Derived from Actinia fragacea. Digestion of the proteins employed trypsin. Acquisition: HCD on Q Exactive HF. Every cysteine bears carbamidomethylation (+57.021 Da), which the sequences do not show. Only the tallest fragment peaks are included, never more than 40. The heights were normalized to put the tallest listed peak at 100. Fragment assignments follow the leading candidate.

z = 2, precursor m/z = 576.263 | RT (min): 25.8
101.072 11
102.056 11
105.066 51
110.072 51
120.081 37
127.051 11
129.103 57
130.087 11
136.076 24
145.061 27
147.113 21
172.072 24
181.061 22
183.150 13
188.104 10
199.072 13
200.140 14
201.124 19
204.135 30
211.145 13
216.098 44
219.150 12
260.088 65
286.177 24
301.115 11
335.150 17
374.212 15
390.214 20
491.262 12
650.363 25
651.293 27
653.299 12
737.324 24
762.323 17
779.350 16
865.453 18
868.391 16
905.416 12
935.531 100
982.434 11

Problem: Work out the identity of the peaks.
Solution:
| m/z | ion |
|---|---|
| 147.113 | y1 +K |
| 204.135 | y2 +G |
| 390.214 | y3 +W |
| 491.262 | y4 +T |
| 651.293 | y5 +C |
| 779.350 | y6 +Q |
| 145.061 | b2 +SG |
| 260.088 | b3 +D |
| 129.103 | y1-H2O |
| 130.087 | y1-NH3 |
| 127.051 | b2-H2O |
| 101.072 | imm(Q) |

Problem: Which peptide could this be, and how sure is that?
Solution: SGDLQCTWGK, firm, 99%

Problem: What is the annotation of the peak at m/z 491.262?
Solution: Identity of m/z 491.262: y4 - the last 4 residues (TWGK), charge 1+.

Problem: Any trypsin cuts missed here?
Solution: Missed sites: 0.

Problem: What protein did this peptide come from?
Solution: Uncharacterized protein LOC116308183 (LOC116308183, A0A6P8J372, Actinia tenebrosa), residues 200 to 209.

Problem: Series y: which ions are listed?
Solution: y1, y2, y3, y4, y5 and y6.